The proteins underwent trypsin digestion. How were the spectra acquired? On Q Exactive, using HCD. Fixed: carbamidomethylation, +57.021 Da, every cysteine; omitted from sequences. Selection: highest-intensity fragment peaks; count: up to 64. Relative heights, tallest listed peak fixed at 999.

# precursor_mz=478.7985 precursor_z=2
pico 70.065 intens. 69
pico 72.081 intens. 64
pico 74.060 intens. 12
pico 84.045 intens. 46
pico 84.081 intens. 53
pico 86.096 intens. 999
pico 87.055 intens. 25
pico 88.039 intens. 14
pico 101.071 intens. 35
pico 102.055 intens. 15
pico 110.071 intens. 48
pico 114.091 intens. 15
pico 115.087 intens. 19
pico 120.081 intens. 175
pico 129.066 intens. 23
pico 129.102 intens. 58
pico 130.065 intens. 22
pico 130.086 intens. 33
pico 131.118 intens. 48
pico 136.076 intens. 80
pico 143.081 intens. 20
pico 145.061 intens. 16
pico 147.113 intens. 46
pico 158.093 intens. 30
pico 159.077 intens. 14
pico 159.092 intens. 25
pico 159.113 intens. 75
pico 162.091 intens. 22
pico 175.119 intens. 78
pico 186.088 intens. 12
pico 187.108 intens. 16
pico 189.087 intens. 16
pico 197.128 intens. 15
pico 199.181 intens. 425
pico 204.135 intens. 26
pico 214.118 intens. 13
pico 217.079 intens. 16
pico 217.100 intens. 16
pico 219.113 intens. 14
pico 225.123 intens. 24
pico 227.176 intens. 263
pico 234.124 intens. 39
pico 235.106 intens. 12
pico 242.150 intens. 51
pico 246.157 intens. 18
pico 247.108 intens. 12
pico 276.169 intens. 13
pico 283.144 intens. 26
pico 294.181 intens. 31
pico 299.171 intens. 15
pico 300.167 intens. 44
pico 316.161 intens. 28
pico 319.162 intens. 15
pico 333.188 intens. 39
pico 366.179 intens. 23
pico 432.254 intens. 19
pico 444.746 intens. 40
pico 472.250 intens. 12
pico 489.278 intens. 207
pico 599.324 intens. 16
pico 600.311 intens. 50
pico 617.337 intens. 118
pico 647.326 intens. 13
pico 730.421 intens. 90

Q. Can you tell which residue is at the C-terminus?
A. Arginine, symbol R.

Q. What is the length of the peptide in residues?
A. Length: 9 residues.

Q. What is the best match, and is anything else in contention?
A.
- LLIQGVGTR: 0.99

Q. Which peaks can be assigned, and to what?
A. y1+ +R 175.119 | y2+ +T 276.169 | y3+ +G 333.188 | y4+ +V 432.254 | y5+ +G 489.278 | y6+ +Q 617.337 | y7+ +I 730.421 | b2+ +LL 227.176 | y1-NH3+ 158.093 | y3-NH3+ 316.161 | y5-NH3+ 472.250 | y6-H2O+ 599.324 | y6-NH3+ 600.311 | y6-H2O++ 300.167 | a2+ 199.181 | internal GT 159.077 | internal QG 186.088 | internal GVG 214.118 | internal IQ 242.150 | internal IQG 299.171 | imm. V 72.081 | imm. T 74.060 | imm. Q-NH3 84.045 | imm. L/I 86.096 | imm. Q 101.071

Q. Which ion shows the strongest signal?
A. For m/z 86.096, the assignment is imm. L/I: the immonium ion of leucine or isoleucine.

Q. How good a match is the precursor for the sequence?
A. +1.0 ppm, based on a calculated m/z of 478.7980.

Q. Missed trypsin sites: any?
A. No.

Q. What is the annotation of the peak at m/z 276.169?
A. Peak at m/z 276.169, assigned y2+: the last 2 residues (TR), charge 1+.